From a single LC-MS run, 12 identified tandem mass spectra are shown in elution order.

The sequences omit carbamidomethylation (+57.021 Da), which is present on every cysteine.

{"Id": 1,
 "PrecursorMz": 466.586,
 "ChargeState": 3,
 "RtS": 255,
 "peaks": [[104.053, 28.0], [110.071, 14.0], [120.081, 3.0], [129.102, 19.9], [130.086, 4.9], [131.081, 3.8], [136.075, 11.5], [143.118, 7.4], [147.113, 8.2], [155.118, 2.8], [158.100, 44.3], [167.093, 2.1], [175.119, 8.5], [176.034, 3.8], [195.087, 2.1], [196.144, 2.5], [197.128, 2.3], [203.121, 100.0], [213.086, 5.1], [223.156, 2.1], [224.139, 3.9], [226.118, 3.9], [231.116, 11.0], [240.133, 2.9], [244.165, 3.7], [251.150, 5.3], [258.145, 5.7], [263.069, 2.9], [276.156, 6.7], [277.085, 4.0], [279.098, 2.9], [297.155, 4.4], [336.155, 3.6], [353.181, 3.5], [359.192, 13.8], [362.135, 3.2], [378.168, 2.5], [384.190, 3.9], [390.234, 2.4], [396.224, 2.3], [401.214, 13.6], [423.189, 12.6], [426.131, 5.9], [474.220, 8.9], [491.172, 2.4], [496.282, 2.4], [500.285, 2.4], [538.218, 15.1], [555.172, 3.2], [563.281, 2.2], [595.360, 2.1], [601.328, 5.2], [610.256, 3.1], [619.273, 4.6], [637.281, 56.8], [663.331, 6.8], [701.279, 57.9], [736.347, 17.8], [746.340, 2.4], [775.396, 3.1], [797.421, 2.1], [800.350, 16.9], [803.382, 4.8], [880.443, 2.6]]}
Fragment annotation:
401.214 → y3
175.119 → y1
601.328 → y5
803.382 → y7
384.190 → y3-NH3
240.133 → b5-NH3^2+
880.443 → b9-H2O
496.282 → b5
500.285 → y4
595.360 → b6
797.421 → b8
Best candidate: KAPQAVSDTVPER
Conf.: fairly confident, 90%
Runners-up: -
Probably mixed in: MVYDM[Oxidation]EK (2+, m/z 466.20): y1 147.113, b2 231.116, y2 276.156, y3 423.189, y4 538.218, y5 701.279, y6 800.350

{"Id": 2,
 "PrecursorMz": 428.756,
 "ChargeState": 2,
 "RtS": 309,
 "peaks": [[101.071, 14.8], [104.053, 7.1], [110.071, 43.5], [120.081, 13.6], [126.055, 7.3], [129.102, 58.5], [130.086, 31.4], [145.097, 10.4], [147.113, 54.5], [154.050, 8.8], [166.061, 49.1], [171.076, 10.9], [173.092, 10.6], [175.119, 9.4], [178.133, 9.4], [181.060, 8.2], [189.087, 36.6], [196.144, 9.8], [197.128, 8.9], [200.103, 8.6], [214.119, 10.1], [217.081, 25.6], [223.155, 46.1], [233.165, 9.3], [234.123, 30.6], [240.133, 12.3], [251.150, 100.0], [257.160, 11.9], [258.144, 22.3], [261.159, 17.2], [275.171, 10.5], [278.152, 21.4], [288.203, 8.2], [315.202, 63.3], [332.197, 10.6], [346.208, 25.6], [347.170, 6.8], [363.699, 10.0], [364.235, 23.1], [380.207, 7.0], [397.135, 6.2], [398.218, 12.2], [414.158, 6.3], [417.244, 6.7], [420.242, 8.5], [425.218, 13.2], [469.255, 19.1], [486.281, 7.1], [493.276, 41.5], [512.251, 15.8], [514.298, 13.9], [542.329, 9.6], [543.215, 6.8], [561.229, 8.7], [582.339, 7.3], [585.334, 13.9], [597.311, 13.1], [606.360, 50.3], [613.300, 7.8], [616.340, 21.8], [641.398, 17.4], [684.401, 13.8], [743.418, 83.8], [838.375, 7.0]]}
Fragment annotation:
251.150 → b2
743.418 → y6
129.102 → y1-H2O
147.113 → y1
606.360 → y5
223.155 → a2
110.071 → immonium H
493.276 → y4
130.086 → y1-NH3
346.208 → y3
364.235 → b3
258.144 → y2-NH3
469.255 → int HIFA
261.159 → int IF
101.071 → immonium Q
120.081 → immonium F
398.218 → int HIF
257.160 → y2-H2O
332.197 → int IFA
275.171 → y2
363.699 → y6-NH3^2+
233.165 → int IF-CO
200.103 → int AQ
420.242 → precursor-NH3^2+
582.339 → b5
347.170 → int FAQ
Best candidate: IHIFAQK
Conf.: confident, 99%
Runners-up: -

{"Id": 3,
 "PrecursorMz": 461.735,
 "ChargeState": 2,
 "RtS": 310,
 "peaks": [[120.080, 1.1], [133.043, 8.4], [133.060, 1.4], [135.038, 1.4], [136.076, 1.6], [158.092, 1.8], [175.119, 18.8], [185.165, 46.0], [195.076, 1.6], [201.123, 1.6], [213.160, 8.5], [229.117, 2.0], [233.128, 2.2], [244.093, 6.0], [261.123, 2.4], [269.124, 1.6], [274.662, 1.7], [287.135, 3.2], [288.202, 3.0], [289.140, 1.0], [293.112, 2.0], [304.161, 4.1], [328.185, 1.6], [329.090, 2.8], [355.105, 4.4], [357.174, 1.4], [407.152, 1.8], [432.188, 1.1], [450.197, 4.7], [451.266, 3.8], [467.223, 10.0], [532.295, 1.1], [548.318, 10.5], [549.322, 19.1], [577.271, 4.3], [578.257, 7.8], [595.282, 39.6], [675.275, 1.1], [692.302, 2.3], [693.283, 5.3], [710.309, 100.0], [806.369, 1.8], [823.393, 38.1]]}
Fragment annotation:
710.309 → y5
185.165 → a2
595.282 → y4
823.393 → y6
175.119 → y1
467.223 → y3
213.160 → b2
578.257 → y4-NH3
244.093 → int DQ
693.283 → y5-NH3
450.197 → y3-NH3
577.271 → y4-H2O
304.161 → y2
287.135 → y2-NH3
692.302 → y5-H2O
293.112 → int YE
229.117 → int LD
158.092 → y1-NH3
806.369 → y6-NH3
328.185 → b3
201.123 → int LD-CO
136.076 → immonium Y
357.174 → int LDQ
289.140 → y4-H2O^2+
Best candidate: VLDQYER
Conf.: confident, 99%
Runners-up: -

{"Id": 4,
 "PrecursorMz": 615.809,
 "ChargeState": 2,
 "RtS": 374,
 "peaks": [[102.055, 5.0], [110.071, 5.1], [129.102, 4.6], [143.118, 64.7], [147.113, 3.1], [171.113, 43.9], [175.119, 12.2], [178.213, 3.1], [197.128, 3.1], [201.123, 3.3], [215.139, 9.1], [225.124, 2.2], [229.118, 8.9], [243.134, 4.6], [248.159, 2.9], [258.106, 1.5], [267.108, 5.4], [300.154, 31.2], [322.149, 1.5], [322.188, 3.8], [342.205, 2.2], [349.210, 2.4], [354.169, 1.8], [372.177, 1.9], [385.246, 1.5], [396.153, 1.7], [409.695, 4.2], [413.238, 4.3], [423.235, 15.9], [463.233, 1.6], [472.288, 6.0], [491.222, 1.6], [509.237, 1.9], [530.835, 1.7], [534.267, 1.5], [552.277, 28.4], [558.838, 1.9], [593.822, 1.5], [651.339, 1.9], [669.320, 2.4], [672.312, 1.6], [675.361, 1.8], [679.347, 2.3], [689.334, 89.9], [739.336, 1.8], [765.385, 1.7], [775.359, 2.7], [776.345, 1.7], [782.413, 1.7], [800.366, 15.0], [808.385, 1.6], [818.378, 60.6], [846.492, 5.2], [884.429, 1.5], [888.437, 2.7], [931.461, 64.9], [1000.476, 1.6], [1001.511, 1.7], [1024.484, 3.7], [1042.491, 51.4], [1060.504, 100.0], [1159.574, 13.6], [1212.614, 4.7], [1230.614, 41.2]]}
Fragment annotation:
1060.504 → y8
689.334 → y5
931.461 → y7
143.118 → a2
818.378 → y6
1042.491 → y8-H2O
171.113 → b2
1230.614 → precursor
300.154 → b3
552.277 → y4
423.235 → y3
800.366 → y6-H2O
1159.574 → y9
175.119 → y1
215.139 → int EL-CO
229.118 → int VE
267.108 → int EH
110.071 → immonium H
102.055 → immonium E
243.134 → int EL
413.238 → b4
409.695 → y6^2+
322.188 → y2
201.123 → int VE-CO
342.205 → int VEL
225.124 → int EL-H2O
372.177 → int ELE
509.237 → int ELEH
396.153 → int EHE
672.312 → y5-NH3
808.385 → b7
385.246 → a4
534.267 → y4-H2O
Best candidate: AVELEHETFR
Conf.: confident, 99%
Runners-up: -

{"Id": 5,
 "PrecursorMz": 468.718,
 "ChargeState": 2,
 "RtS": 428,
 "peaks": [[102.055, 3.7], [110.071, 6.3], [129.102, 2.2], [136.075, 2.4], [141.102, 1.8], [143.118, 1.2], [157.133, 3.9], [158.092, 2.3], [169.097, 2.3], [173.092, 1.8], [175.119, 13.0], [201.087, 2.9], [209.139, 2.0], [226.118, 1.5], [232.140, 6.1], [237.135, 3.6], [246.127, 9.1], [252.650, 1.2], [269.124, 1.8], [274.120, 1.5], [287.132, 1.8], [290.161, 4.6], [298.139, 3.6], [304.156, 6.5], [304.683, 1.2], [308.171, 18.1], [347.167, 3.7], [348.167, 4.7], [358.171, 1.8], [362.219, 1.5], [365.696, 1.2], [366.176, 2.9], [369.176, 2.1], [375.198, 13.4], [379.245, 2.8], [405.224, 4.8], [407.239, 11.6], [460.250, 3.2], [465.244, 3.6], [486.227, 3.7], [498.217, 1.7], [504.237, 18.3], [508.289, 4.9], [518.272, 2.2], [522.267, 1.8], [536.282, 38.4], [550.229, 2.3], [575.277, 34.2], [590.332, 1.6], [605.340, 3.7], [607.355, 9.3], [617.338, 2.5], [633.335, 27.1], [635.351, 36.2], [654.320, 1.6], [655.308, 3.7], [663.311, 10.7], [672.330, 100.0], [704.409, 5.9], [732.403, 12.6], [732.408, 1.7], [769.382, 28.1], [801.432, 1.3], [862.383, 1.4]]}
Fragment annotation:
175.119 → y1
663.311 → y5
246.127 → a2
304.156 → y2
102.055 → immonium E
550.229 → y4
158.092 → y1-NH3
287.132 → y2-NH3
274.120 → b2
Best candidate: CILMDER
Conf.: fairly confident, 85%
Runners-up: anything else (doubtful, 15%)

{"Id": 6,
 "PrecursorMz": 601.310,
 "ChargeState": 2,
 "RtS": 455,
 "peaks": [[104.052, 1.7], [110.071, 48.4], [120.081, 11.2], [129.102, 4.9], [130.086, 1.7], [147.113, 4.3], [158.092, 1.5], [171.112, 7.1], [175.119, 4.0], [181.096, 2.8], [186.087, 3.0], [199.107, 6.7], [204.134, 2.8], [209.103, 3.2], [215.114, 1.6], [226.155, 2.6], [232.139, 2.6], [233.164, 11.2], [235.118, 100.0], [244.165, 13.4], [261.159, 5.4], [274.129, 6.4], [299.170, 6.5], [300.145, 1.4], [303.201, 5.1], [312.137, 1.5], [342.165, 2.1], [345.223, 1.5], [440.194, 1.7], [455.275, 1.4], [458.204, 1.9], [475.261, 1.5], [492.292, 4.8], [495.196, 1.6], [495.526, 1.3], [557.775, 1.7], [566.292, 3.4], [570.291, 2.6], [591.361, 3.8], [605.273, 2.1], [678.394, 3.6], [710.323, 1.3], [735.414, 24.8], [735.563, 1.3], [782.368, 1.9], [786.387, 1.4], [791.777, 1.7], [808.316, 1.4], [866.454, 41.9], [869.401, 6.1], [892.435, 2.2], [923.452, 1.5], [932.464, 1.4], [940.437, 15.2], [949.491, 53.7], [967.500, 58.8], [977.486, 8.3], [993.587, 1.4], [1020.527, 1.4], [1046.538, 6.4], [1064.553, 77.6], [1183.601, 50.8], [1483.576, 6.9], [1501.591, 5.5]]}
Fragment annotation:
235.118 → b2
1064.553 → y10
967.500 → y9
949.491 → y9-H2O
110.071 → immonium H
866.454 → y8
735.414 → y7
120.081 → immonium F
233.164 → int FI-CO
171.112 → int IG
199.107 → int PT
1046.538 → y10-H2O
261.159 → int FI
492.292 → y4
175.119 → y1
591.361 → y5
678.394 → y6
181.096 → int PT-H2O
232.139 → y2
104.052 → immonium M
215.114 → y2-NH3
345.223 → y3
475.261 → y4-NH3
158.092 → y1-NH3
710.323 → b7
Best candidate: HPTMGSVFIGR
Conf.: confident, 99%
Runners-up: -

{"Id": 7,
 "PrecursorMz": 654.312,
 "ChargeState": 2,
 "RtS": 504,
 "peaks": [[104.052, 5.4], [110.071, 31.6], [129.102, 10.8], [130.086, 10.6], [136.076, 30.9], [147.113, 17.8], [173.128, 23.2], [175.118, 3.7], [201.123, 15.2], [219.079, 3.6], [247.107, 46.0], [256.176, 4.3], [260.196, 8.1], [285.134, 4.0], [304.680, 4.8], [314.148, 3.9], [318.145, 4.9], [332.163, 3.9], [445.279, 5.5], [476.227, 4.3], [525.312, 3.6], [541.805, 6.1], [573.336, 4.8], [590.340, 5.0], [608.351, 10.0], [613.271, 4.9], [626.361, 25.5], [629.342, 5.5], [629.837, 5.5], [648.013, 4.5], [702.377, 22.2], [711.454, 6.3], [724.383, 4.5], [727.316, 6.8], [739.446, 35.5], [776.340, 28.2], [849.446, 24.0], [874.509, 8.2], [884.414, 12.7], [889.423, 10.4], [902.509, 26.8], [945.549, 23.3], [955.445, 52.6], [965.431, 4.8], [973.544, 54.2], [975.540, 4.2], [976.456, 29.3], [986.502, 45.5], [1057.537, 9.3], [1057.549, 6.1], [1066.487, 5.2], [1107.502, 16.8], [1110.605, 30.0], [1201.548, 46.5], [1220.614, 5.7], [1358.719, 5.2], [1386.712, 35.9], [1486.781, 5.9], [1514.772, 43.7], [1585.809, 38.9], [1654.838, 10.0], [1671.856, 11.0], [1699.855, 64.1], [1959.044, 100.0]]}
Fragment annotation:
976.456 → y9
776.340 → y7
173.128 → a2
147.113 → y1
1107.502 → y10
201.123 → b2
129.102 → y1-H2O
130.086 → y1-NH3
889.423 → y8
104.052 → immonium M
332.163 → b3
Best candidate: SLMSLGNEAEEK
Conf.: fairly confident, 90%
Runners-up: -

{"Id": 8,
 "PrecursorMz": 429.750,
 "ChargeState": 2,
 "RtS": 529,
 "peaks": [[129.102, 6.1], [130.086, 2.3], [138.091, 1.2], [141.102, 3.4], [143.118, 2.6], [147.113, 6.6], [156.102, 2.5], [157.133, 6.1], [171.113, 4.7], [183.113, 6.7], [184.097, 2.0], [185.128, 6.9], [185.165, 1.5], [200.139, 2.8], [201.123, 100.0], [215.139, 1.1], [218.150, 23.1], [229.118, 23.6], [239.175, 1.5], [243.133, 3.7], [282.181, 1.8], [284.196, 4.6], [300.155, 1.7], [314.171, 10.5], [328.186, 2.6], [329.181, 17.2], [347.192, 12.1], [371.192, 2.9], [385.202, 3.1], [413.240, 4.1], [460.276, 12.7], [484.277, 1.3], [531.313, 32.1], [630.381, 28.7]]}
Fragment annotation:
201.123 → a2
531.313 → y5
630.381 → y6
229.118 → b2
218.150 → y2
329.181 → y3-H2O
460.276 → y4
347.192 → y3
314.171 → int AIE
185.128 → int AI
147.113 → y1
157.133 → int AI-CO
129.102 → y1-H2O
171.113 → int VA
284.196 → int LVA
413.240 → int VAIE
243.133 → int IE
200.139 → y2-H2O
143.118 → int VA-CO
328.186 → b3
130.086 → y1-NH3
215.139 → int IE-CO
Best candidate: DLVAIEAK
Conf.: confident, 99%
Runners-up: -

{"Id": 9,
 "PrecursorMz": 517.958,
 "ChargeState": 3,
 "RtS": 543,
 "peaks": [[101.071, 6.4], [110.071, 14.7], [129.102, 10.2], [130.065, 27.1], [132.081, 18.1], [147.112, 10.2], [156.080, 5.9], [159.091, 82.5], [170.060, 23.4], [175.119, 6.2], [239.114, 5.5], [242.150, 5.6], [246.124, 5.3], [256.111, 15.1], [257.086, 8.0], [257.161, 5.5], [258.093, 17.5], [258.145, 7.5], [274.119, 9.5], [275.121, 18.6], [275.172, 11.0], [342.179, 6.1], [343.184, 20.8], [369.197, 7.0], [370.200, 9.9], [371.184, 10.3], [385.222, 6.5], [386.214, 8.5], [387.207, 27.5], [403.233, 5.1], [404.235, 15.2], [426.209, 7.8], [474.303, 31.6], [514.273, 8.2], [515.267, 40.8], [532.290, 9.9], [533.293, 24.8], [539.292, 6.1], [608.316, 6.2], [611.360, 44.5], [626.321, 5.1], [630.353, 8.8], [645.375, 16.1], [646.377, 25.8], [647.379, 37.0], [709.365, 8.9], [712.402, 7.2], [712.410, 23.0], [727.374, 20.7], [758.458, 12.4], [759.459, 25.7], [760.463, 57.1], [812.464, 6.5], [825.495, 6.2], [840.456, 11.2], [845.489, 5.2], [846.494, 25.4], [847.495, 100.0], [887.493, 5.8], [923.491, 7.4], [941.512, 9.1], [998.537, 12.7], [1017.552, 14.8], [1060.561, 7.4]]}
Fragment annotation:
611.360 → y5
474.303 → y4
712.410 → y6
727.374 → b7
110.071 → immonium H
840.456 → b8
941.512 → b9
709.365 → b7-H2O
426.209 → b4
1060.561 → b10-H2O
923.491 → b9-H2O
812.464 → a8
608.316 → b6-H2O
175.119 → y1
825.495 → y7
539.292 → b5
257.161 → y2-NH3
626.321 → b6
Best candidate: GRPDLSTLTHSIVR
Conf.: confident, 99%
Runners-up: -

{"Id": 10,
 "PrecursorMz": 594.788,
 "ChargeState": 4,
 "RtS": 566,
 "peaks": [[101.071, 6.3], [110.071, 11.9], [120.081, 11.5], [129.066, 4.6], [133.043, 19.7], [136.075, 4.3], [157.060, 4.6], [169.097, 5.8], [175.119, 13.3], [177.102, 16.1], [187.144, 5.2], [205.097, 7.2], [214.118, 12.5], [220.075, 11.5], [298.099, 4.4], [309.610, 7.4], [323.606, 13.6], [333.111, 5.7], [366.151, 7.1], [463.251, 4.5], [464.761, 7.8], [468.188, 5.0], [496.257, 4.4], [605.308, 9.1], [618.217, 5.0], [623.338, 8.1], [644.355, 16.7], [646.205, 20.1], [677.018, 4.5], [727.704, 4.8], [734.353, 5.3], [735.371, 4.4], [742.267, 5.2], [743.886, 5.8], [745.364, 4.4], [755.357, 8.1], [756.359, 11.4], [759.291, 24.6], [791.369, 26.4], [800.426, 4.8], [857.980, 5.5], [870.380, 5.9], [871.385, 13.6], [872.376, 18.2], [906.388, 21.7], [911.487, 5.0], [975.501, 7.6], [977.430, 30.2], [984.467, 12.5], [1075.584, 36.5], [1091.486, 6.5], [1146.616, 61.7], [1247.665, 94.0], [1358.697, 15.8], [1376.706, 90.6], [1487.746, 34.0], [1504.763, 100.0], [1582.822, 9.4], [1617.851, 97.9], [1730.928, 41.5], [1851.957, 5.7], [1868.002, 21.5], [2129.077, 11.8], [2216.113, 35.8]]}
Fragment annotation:
1504.763 → y12
1617.851 → y13
1247.665 → y10
1376.706 → y11
1146.616 → y9
1730.928 → y14
1075.584 → y8
2216.113 → y18
1487.746 → y12-NH3
759.291 → b6
1868.002 → y15
646.205 → b5
133.043 → a1
872.376 → b7
644.355 → y5
1358.697 → y11-H2O
323.606 → b5^2+
175.119 → y1
110.071 → immonium H
2129.077 → y17
220.075 → a2
120.081 → immonium F
623.338 → y15^3+
464.761 → y7^2+
101.071 → immonium Q
743.886 → y12-H2O^2+
618.217 → a5
911.487 → y7-NH3
800.426 → y13-H2O^2+
298.099 → int CH
Best candidate: CSTCHLLQETAFQRPQLMR
Conf.: confident, 99%
Runners-up: -

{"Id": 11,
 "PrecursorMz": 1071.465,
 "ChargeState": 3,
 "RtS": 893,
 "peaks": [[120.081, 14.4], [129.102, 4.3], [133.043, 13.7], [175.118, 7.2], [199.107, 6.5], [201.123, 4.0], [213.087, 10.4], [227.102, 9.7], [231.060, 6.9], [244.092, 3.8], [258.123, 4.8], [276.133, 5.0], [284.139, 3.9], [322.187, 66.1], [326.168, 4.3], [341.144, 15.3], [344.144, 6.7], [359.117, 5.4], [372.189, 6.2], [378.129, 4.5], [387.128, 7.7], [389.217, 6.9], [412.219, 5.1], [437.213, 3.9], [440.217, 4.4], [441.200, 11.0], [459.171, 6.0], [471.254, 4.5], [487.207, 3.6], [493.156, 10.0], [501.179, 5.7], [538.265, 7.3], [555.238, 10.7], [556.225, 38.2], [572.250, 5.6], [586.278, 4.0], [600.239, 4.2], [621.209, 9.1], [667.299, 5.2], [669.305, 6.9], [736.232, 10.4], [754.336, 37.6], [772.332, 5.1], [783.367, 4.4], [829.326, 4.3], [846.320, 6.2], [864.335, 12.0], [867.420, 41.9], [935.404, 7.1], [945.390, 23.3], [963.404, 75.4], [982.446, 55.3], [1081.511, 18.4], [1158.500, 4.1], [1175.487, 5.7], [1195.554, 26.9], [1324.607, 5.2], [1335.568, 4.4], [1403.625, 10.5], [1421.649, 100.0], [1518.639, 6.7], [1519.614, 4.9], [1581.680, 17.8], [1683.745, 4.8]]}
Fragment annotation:
1421.649 → y12
963.404 → b8
322.187 → y2
982.446 → y8
867.420 → y7
556.225 → int PDIDD
754.336 → y6
1195.554 → y10
945.390 → b8-H2O
1081.511 → y9
1581.680 → y13
341.144 → int PEN
120.081 → immonium F
133.043 → immonium C(cam)
864.335 → b7
441.200 → int PDID
555.238 → int PENVD
213.087 → int PD
493.156 → b4
227.102 → int PE
621.209 → b5
538.265 → y4
175.118 → y1
935.404 → a8
231.060 → b2
669.305 → int PDIDDI
344.144 → int DID
199.107 → int PE-CO
372.189 → int QDK
846.320 → b7-H2O
459.171 → int DIDD
1175.487 → b10
501.179 → int CPEN
359.117 → int DQD
1324.607 → y11
667.299 → y5
378.129 → b3
471.254 → int QDKV
326.168 → int PDI
201.123 → int IS
437.213 → y3
244.092 → int DQ
Best candidate: DDFDQDKVPDIDDICPENVDISETDFR
Conf.: confident, 99%
Runners-up: -

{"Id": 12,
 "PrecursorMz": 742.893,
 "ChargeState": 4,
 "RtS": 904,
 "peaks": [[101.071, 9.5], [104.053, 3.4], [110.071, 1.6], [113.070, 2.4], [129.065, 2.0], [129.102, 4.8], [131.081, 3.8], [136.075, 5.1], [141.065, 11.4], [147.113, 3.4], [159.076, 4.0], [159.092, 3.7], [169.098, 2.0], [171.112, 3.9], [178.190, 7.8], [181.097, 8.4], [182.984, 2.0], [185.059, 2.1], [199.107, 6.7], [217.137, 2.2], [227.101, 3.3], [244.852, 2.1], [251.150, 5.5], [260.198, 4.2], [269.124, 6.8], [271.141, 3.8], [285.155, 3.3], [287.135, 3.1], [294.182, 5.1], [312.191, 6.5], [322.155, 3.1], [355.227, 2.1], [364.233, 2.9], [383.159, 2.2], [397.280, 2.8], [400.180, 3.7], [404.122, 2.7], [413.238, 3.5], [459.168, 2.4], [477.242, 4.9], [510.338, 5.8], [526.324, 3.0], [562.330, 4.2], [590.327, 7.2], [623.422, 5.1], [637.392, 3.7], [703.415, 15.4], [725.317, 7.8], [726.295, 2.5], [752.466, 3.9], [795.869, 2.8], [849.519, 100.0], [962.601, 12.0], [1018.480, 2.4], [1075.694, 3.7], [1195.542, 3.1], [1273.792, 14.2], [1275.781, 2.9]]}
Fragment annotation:
849.519 → y7
703.415 → int PELHLL
1273.792 → y11
962.601 → y8
141.065 → b2-H2O
101.071 → immonium Q
181.097 → int PT-H2O
590.327 → int PELHL
269.124 → b3-H2O
199.107 → int PT
312.191 → int PTL
510.338 → y4
251.150 → int LH
136.075 → immonium Y
294.182 → int PTL-H2O
623.422 → y5
477.242 → int PELH
129.102 → y1-H2O
260.198 → y2
159.076 → b2
171.112 → int PT-CO
752.466 → y6
131.081 → a2
159.092 → immonium W
1075.694 → y9
637.392 → y11^2+
147.113 → y1
104.053 → immonium M
227.101 → int PE
287.135 → b3
364.233 → int LHL
169.098 → int AP
110.071 → immonium H
Best candidate: GTQWYEQTKEELMAPTLLPELHLLK
Conf.: fairly confident, 90%
Runners-up: -

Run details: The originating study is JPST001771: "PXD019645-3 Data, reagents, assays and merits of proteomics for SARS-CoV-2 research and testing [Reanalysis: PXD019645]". Recorded for this sample: material: cells. Cleaved with trypsin. The data come from Orbitrap Fusion Lumos.